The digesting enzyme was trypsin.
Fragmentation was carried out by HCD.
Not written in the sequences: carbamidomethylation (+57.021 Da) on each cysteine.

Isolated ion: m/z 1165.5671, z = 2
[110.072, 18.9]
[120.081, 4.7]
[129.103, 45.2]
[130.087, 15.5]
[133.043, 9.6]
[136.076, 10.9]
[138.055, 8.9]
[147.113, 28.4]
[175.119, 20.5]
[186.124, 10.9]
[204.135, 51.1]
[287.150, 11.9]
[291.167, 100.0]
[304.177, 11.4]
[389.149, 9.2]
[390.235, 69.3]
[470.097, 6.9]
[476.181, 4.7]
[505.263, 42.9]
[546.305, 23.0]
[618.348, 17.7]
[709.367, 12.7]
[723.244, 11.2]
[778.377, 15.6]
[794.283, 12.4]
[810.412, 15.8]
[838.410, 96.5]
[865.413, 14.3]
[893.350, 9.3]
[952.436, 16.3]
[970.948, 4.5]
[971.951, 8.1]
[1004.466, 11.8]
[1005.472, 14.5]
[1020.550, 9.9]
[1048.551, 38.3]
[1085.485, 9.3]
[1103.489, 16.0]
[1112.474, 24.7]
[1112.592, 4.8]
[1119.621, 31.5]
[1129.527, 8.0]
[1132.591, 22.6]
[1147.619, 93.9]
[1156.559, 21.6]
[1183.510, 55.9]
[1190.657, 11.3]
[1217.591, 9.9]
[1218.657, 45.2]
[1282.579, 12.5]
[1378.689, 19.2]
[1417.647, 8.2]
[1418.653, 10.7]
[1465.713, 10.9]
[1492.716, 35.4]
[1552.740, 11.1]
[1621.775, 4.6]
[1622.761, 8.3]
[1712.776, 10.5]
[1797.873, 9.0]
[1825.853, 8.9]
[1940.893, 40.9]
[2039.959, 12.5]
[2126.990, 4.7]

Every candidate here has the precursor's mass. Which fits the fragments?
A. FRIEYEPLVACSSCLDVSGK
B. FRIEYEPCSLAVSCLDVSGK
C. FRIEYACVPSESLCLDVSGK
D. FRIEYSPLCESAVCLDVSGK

The peptide is FRIEYEPLVACSSCLDVSGK (A). How many b and y ions match? 29 for A, 22 for B, 18 for C and 18 for D.

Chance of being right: 0.99
Identified fragments: 291.167 is y3, 838.410 is b6, 1147.619 is b9, 390.235 is y4, 1183.510 is y11, 204.135 is y2, 129.103 is y1-H2O, 1218.657 is b10, 505.263 is y5, 1940.893 is b16, 1048.551 is b8, 1492.716 is y14, 1119.621 is a9, 147.113 is y1, 1112.474 is y10, 546.305 is b4, 1156.559 is parent-H2O²⁺, 1378.689 is b11, 618.348 is y6, 952.436 is y9, 810.412 is a6, 778.377 is y7, 130.087 is y1-NH3, 1005.472 is y18-NH3²⁺, 865.413 is y8, 709.367 is b5, 1282.579 is y12, 2039.959 is b17, 287.150 is b2-NH3, 304.177 is b2, 1190.657 is a10, 1552.740 is b13, 186.124 is y2-H2O, 1465.713 is b12, 136.076 is immonium Y, 1712.776 is b14, 1020.550 is a8, 133.043 is immonium C(cam), 389.149 is int. CLD, 1797.873 is a15, 1825.853 is b15, 476.181 is int. SCLD, 120.081 is immonium F, 2126.990 is b18, 970.948 is b16²⁺